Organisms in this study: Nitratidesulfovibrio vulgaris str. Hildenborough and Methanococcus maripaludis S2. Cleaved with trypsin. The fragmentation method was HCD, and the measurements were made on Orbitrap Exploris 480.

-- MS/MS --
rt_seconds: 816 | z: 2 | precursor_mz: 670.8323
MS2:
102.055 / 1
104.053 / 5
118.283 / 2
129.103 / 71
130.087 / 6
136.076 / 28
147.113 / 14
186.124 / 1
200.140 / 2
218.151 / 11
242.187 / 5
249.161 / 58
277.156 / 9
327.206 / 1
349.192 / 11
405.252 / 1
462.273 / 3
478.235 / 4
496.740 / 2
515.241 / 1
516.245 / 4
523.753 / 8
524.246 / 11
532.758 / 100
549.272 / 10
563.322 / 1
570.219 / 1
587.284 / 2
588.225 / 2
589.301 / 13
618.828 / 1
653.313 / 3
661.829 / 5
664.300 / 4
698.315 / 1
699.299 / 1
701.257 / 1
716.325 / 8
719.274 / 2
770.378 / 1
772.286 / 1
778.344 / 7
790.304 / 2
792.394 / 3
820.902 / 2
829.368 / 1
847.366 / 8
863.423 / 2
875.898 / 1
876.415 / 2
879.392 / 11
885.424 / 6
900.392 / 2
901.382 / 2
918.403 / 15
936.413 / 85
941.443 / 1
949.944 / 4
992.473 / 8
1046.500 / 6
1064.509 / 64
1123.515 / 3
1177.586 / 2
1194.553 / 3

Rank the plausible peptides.
YIKGTNDAEMAK, 0.99

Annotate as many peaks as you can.
147.113 y1, 218.151 y2, 349.192 y3, 478.235 y4, 549.272 y5, 664.300 y6, 778.344 y7, 879.392 y8, 936.413 y9, 1064.509 y10, 532.758 y10++, 1177.586 y11, 589.301 y11++, 277.156 b2, 405.252 b3, 462.273 b4, 563.322 b5, 792.394 b7, 863.423 b8, 992.473 b9, 496.740 b9++, 1123.515 b10, 1194.553 b11, 129.103 y1-H2O, 130.087 y1-NH3, 200.140 y2-H2O, 918.403 y9-H2O, 1046.500 y10-H2O, 523.753 y10-H2O++, 524.246 y10-NH3++, 249.161 a2, 661.829 precursor-H2O++, 186.124 internal-KG, 242.187 internal-IK, 102.055 Imm-E, 104.053 Imm-M, 136.076 Imm-Y

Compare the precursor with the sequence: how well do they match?
Error +4.4 ppm vs. calculated m/z 670.8294.

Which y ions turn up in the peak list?
y1, y2, y3, y4, y5, y6, y7, y8, y9, y10 and y11.

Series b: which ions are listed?
b2, b3, b4, b5, b7, b8, b9, b10 and b11.

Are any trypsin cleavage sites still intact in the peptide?
1 missed, following K3.